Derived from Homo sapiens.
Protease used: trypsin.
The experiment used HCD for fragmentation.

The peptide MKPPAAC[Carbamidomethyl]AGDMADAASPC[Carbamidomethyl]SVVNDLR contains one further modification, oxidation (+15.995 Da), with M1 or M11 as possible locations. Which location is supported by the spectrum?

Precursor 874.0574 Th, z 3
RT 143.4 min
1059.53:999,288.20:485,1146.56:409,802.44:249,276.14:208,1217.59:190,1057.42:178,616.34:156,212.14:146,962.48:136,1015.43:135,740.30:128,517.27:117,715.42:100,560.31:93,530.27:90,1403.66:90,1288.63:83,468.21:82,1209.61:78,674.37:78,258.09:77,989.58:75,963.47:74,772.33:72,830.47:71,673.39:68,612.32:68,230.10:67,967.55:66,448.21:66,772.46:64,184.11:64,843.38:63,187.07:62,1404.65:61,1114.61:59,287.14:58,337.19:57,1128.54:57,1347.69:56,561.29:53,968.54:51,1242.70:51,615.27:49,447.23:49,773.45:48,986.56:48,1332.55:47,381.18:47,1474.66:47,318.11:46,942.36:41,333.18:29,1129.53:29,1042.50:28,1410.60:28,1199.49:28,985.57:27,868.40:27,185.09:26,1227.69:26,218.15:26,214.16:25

The site of modification is M1; the peptide is M[Oxidation]KPPAAC[Carbamidomethyl]AGDMADAASPC[Carbamidomethyl]SVVNDLR. b2 at 276.14, b6 at 612.32 and b10 at 1015.43 will fit M1 but will not fit M11.

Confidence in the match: 99%
Fragment ions: 185.09 -> SP internal, 187.07 -> AD internal, 212.14 -> b2-CH4SO, 230.10 -> PC[Carbamidomethyl]-CO internal, 258.09 -> PC[Carbamidomethyl] internal, 276.14 -> b2, 288.20 -> y2, 318.11 -> DMA internal, 337.19 -> PPAA internal, 517.27 -> y4, 530.27 -> y9^2+, 612.32 -> b6, 616.34 -> y5, 715.42 -> y6, 772.33 -> b16-H2O^2+, 802.44 -> y7, 843.38 -> b8, 962.48 -> y8, 1015.43 -> b10, 1042.50 -> y9-NH3, 1059.53 -> y9, 1128.54 -> y10-H2O, 1129.53 -> y10-NH3, 1146.56 -> y10, 1199.49 -> b12-H2O, 1217.59 -> y11, 1288.63 -> y12, 1332.55 -> b13, 1403.66 -> y13